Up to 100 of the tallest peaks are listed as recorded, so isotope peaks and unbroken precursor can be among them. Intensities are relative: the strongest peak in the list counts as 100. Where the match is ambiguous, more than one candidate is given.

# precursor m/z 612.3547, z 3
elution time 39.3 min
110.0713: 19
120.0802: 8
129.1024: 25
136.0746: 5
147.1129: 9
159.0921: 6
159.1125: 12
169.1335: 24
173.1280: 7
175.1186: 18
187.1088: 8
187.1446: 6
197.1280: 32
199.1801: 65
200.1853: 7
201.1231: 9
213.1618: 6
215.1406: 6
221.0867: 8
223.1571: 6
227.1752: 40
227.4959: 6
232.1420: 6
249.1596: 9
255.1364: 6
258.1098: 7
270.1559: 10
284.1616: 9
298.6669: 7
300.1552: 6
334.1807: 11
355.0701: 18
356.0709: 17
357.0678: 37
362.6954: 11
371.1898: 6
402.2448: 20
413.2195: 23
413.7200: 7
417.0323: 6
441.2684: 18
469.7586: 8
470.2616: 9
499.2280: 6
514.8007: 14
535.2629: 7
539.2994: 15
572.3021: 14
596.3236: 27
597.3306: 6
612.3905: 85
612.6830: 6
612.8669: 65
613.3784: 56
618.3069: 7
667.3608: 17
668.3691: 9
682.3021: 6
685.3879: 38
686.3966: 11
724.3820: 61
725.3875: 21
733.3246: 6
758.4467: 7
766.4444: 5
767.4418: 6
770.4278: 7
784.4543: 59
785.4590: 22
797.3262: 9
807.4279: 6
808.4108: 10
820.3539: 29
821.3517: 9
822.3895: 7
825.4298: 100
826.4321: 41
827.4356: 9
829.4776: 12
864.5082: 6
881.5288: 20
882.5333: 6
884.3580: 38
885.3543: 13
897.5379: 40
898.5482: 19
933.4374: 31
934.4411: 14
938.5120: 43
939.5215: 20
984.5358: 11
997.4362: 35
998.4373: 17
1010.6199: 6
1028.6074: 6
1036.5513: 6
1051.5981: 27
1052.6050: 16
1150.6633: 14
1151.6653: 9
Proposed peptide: KSVAGEIVLITGAGHGIGR (99%)
Modifications: none
Error: -0.1 ppm
Intensity explained: 50%
Bonds covered: 12 of 18
Protein's organism: Bos taurus
Neutral mass: 1834.042 Da
Residues whose order the peaks leave open: K1-E6, G16-I17
Peak annotations:
immonium H: 110.0713
int. SV-CO: 159.1125
y1: 175.1186
int. SV: 187.1088
int. IT-CO: 187.1446
int. IT-H2O: 197.1280
int. IT: 215.1406
y2: 232.1420
int. AGE: 258.1098
y5^2: 270.1559
y6^2: 298.6669
int. GEI: 300.1552
y7^2: 334.1807
y8^2: 362.6954
int. AGEI: 371.1898
y4: 402.2448
y9^2: 413.2195
y9^2 iso1: 413.7200
y10^2: 469.7586
y10^2 iso1: 470.2616
y5: 539.2994
b6: 572.3021
y6: 596.3236
y6 iso1: 597.3306
y7: 667.3608
y7 iso1: 668.3691
b7: 685.3879
b7 iso1: 686.3966
y8: 724.3820
y8 iso1: 725.3875
b8-H2O: 766.4444
b8: 784.4543
b8 iso1: 785.4590
y9-H2O: 807.4279
y9-NH3: 808.4108
y9: 825.4298
y9 iso1: 826.4321
y9 iso2: 827.4356
b9: 897.5379
b9 iso1: 898.5482
y10: 938.5120
y10 iso1: 939.5215
b10: 1010.6199
y11: 1051.5981
y11 iso1: 1052.6050
y12: 1150.6633
y12 iso1: 1151.6653
Likely interfering peptide: LLLSDM[Oxidation]WSSR, charge 2, m/z 612.31; its peaks: b2 227.1752, y4 535.2629, y6 797.3262, y7 884.3580, y8 997.4362

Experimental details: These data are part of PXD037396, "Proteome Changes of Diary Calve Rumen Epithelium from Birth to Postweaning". The origin of the sample is Bos taurus. Sample details: strain: Holstein; material: rumen epithelium. The peptides come from proteins digested with trypsin. Measured on Q Exactive HF (HCD).